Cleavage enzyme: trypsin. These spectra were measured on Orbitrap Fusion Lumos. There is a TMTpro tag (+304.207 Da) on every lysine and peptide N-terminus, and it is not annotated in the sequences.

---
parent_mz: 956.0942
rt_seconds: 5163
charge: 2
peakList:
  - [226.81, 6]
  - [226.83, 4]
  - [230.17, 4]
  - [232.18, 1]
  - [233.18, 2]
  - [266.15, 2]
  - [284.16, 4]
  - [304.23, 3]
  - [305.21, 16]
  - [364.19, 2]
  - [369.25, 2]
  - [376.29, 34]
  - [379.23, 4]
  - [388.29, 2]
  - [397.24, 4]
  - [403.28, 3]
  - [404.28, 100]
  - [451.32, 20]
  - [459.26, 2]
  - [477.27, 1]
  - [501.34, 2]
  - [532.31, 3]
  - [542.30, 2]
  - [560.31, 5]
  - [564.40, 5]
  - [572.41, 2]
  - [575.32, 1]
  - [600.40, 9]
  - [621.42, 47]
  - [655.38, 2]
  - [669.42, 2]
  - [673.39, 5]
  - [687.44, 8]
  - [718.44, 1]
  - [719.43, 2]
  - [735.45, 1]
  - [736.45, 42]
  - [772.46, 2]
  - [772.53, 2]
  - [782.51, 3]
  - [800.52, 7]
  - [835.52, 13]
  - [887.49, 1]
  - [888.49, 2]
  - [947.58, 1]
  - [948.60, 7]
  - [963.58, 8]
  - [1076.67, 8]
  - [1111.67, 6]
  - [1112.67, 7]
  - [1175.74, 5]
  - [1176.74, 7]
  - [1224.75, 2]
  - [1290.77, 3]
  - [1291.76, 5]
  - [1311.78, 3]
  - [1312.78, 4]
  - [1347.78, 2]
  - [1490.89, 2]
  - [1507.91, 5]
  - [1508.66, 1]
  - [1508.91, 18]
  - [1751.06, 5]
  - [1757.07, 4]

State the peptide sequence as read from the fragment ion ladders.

Precursor: m/z 956.0942; charge: 2+; neutral mass: 1910.174 Da.

Reading from the C-terminal end, the y series starts at water plus a proton (19.018):
y1 451.32: +432.30 = K(+304.21)
y2 564.40: +113.08 = L/I
y3 621.42: +57.02 = G
y4 736.45: +115.03 = tentatively D
y5 835.52: +99.07 = V
y6 948.60: +113.08 = L/I
y7 1111.67: +163.07 = Y
y8 1224.75: +113.08 = L/I
y9 1311.78: +87.03 = S
y11 1507.91: +196.13 = tentatively P + V, order unknown
Subtracting the last y ion from MH+: 403.27 = V with the terminal +304.21

b ladder as read from the N-terminus, with a proton (1.007) as the base:
b1 404.28: +403.27 = V with the terminal +304.21
b2 501.34: +97.06 = P
b3 600.40: +99.06 = V
b4 687.44: +87.04 = S
b5 800.52: +113.08 = L/I
b6 963.58: +163.06 = Y
b7 1076.67: +113.09 = L/I
b8 1175.74: +99.07 = V
b9 1290.77: +115.03 = tentatively D
b10 1347.78: +57.01 = G
Step from the last b ion to MH+ less water: 545.39 = tentatively K(+304.21) + L/I, order unknown

These steps get as far as VPVSLYLV[115.03 Da]GLK, leaving the gaps open. Read L as L or I.

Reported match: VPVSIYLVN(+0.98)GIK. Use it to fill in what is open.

115.03 Da is N(+0.98), whose residues add up to 115.027.
Whole peptide: calculated 1910.174 Da, measured 1910.174.

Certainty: 99%
Interpreted peaks: 451.32 = y(1) +K | 564.40 = y(2) +I | 621.42 = y(3) +G | 736.45 = y(4) +N(+0.98) | 835.52 = y(5) +V | 948.60 = y(6) +L | 1111.67 = y(7) +Y | 1224.75 = y(8) +I | 1311.78 = y(9) +S | 1507.91 = y(11) +PV | 404.28 = b(1) +V | 501.34 = b(2) +P | 600.40 = b(3) +V | 687.44 = b(4) +S | 800.52 = b(5) +I | 963.58 = b(6) +Y | 1076.67 = b(7) +L | 1175.74 = b(8) +V | 1290.77 = b(9) +N(+0.98) | 1347.78 = b(10) +G | 718.44 = y(4)-H2O | 1490.89 = y(11)-NH3 | 669.42 = b(4)-H2O | 782.51 = b(5)-H2O | 376.29 = a(1) | 572.41 = a(3) | 772.53 = a(5) | 947.58 = prec-NH3 2+ | 266.15 = int PVS-H2O | 284.16 = int PVS | 364.19 = int SIY | 397.24 = int PVSI | 477.27 = int SIYL | 560.31 = int PVSIY | 673.39 = int PVSIYL | 305.21 = intact tag | 1112.67 = y(7) isotope | 1176.74 = b(8) isotope | 1312.78 = y(9) isotope